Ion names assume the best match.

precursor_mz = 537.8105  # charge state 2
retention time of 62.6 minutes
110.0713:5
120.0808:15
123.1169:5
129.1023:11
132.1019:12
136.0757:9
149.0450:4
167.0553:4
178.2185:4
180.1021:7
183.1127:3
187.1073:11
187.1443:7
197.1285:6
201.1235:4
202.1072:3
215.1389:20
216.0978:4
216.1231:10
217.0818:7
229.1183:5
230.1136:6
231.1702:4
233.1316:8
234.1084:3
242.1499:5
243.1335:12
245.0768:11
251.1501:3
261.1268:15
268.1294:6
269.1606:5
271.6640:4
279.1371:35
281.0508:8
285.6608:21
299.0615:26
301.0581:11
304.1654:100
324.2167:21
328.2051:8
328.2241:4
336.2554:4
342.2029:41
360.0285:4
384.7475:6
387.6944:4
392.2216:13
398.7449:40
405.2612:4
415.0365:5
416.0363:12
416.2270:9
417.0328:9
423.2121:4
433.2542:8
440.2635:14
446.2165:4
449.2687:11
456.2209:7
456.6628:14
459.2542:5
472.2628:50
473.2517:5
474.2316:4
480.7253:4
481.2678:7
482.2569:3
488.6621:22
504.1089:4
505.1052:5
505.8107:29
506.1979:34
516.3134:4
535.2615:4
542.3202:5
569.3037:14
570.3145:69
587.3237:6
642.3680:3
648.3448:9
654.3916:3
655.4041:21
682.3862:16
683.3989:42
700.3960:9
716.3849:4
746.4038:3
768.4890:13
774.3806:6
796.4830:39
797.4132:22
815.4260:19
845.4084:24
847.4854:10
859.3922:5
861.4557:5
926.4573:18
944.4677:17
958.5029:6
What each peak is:
y1	132.1019
y2	279.1371
y3	392.2216
y5	642.3680
b3	433.2542
b4	570.3145
b4++	285.6608
b5	683.3989
b5++	342.2029
b6	796.4830
b6++	398.7449
b7++	472.2628
y2-CH4SO	215.1389
y2-H2O	261.1268
y3-CH4SO	328.2241
b3-NH3	416.2270
a3	405.2612
a4	542.3202
a5	655.4041
a6	768.4890
p-CH4SO++	505.8107
imm. H	110.0713
imm. Y	136.0757
Best hit: RYIHILM[Oxidation]I 0.99
Mods: oxidation on M7
Elemental formula: C50H83N13O11S
Mass error: +0.8 ppm
Intensity explained: 40%
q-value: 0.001
Protein match: Sorting nexin-14 (SNX14, Q9Y5W7)
Protein positions: 47-54
Taxon: Homo sapiens
Order not shown by the fragments: R1-I3

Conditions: Sampled organism(s): Homo sapiens. Recorded for this sample: extract: HLA-I bound peptides (immunoprecipitation). The workflow contained no protease digestion step. These are HCD spectra acquired on Orbitrap Fusion Lumos.